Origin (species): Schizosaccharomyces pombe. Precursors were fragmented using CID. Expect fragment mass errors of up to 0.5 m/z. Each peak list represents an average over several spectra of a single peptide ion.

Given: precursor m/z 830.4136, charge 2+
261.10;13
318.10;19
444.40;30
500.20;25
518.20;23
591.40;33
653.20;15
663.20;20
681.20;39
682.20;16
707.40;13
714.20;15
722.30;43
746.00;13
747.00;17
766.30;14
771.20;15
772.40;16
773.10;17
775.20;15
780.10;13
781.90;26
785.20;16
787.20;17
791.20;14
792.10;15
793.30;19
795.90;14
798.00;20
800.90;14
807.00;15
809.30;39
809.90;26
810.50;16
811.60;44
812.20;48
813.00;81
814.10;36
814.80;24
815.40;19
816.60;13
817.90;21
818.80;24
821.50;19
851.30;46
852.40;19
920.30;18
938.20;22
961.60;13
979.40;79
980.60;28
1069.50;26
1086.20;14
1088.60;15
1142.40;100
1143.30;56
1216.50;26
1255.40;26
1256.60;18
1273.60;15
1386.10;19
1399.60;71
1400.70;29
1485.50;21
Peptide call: PYGSLYQEMFGLVR
Estimated confidence: near certain
Modifications: none; Chemical formula: C77H114N18O21S; Monoisotopic mass: 1658.8127 Da; Bond coverage: 11 of 13; Protein match: Pyruvate kinase (pyk1, Q10208); Position in protein: 367-380; Taxon: Schizosaccharomyces pombe; Order not fixed by the main ion series: S4-L5, L12-V13
Assigned peaks:
591.40  y5
722.30  y6
851.30  y7
979.40  y8
1142.40  y9
1399.60  y12
781.90  y13++
261.10  b2
318.10  b3
518.20  b5
681.20  b6
809.30  b7
938.20  b8
1069.50  b9
1216.50  b10
1273.60  b11
1485.50  b13
500.20  b5-H2O
663.20  b6-H2O
791.20  b7-H2O
920.30  b8-H2O
653.20  a6
1255.40  b11-H2O or y10
821.50  precursor-H2O++
682.20  b6 isotope
852.40  y7 isotope
980.60  y8 isotope
1143.30  y9 isotope
1400.70  y12 isotope